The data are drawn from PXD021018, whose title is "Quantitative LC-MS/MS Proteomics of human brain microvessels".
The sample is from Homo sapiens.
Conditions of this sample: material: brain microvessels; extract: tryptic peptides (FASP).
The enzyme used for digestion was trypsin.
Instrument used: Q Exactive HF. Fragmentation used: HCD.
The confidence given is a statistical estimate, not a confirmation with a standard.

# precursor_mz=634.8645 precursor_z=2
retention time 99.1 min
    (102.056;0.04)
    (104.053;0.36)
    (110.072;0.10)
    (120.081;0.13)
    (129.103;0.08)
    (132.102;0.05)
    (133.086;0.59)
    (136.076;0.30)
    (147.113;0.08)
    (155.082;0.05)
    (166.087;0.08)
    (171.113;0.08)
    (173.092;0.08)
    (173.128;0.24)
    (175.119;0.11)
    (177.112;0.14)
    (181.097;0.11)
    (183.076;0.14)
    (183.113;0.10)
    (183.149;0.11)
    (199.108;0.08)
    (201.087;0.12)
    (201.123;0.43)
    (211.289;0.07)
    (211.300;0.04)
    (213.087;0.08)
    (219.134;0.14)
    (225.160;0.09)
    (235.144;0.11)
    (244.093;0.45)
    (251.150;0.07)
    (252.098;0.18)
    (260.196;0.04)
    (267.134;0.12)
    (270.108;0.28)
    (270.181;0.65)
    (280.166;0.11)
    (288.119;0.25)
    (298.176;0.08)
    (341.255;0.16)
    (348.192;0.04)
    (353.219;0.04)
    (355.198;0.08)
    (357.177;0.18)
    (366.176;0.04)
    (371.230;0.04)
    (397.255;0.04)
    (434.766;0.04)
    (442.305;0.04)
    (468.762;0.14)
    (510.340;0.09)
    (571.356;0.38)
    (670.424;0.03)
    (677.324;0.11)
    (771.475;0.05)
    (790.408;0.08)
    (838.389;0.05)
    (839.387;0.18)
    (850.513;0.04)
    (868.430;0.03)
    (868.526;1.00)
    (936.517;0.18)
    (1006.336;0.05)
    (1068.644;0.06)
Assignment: EASLPTVPVLSR
Confidence: near certain
Close rivals: none
Theoretical neutral mass: 1267.7136 Da
Intensity explained: 30%
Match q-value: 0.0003
Source protein: Basal cell adhesion molecule (BCAM, P50895)
Peptide ends: one end was not made by the enzyme
Matched peaks: 175.12 = y1; 571.36 = y5; 670.42 = y6; 771.48 = y7; 868.53 = y8; 434.77 = y8^2; 1068.64 = y10; 201.09 = b2; 288.12 = b3; 850.51 = y8-18; 183.08 = b2-18; 270.11 = b3-18; 102.06 = a1; 173.09 = a2; 280.17 = internal SLP-18; 298.18 = internal SLP